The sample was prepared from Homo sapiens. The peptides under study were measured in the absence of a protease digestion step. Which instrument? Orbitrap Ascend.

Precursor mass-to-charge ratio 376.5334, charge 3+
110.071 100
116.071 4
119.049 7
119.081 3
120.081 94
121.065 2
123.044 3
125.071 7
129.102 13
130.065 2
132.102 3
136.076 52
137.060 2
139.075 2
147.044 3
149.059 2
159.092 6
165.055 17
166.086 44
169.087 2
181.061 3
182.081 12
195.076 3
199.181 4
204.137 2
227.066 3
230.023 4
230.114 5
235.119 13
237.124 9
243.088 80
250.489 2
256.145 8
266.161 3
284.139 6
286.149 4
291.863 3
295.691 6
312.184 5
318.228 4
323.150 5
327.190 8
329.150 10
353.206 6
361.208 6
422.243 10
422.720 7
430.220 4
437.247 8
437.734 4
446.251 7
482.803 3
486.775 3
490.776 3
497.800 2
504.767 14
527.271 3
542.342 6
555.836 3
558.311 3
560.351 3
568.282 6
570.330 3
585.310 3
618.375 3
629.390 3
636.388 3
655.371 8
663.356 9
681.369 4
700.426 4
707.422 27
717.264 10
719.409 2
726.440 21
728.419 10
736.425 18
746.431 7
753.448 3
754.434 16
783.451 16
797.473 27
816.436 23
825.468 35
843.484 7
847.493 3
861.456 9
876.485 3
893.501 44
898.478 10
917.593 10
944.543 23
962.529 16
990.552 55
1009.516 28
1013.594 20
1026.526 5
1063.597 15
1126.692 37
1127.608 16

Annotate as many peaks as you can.
- y1, 166.086
- y2, 329.150
- y4, 570.330
- y6, 783.451
- y7, 898.478
- b2, 230.114
- y8-17, 1009.516
- y8-18(2+), 504.767
- Imm-F, 120.081
- Imm-Y, 136.076

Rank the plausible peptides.
TQDGRKIYF (0.99)

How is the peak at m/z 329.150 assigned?
m/z 329.150 corresponds to y2, i.e. the last 2 residues (YF), charge 1+.

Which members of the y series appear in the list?
y1, y2, y4, y6 and y7.

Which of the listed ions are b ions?
b2.

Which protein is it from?
Adipocyte plasma membrane-associated protein (APMAP, Q9HDC9), residues 206 to 214.